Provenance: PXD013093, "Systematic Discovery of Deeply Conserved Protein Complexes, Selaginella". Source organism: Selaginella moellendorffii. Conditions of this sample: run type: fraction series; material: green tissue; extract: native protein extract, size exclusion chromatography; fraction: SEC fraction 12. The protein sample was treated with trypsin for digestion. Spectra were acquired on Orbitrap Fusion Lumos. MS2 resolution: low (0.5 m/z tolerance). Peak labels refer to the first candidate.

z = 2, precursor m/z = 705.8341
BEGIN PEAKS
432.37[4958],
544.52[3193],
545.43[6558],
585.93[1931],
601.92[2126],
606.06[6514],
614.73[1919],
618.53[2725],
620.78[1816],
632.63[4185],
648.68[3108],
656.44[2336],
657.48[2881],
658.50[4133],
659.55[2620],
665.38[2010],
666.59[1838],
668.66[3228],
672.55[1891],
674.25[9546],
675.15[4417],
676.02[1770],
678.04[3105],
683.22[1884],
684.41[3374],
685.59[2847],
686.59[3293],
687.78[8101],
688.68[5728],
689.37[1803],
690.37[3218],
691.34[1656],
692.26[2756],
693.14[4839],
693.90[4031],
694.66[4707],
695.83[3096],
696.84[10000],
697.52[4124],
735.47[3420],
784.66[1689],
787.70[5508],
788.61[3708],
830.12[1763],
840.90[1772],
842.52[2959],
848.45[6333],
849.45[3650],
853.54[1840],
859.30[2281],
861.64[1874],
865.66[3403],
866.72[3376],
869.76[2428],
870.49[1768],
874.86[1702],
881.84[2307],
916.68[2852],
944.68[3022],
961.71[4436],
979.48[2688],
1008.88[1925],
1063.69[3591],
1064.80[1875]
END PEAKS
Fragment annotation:
432.37,y3
545.43,y4
658.50,y5
787.70,y6
916.68,y7
1063.69,y8
606.06,y9^2+
979.48,b8
848.45,b7-H2O
696.84,precursor-H2O^2+
849.45,b7-H2O M+1
1064.80,y8 M+1
Best hit: EAM[+15.9949]FEELLQER
Confidence: 99%
Competing matches: -
Chemical formula: C60H95N15O22S
Theoretical neutral mass: 1409.6497 Da
Backbone bonds with an ion: 7 of 10
Residues whose order the peaks leave open: E1-A2, Q9-R11